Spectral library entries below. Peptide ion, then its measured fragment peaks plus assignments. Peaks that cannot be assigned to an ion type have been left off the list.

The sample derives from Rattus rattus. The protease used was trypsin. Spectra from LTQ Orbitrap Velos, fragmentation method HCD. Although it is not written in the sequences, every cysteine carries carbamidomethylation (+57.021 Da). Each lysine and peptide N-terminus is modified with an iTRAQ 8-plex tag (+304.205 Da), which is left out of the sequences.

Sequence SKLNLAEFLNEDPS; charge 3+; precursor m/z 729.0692
185.092(11%) "y2-H2O",203.103(100%) "y2",213.087(4%) "DP internal",226.082(4%) "NE-H2O internal",228.134(6%) "LN internal",244.093(7%) "NE internal",305.210(4%) "tag ion",318.130(4%) "y3",
359.120(4%) "NED internal",392.242(5%) "b1",412.773(11%) "b2++",469.315(9%) "b3++",526.336(55%) "b4++",582.878(30%) "b5++",618.398(27%) "b6++",682.918(31%) "b7++",
756.453(5%) "b8++"
Posterior probability: 99%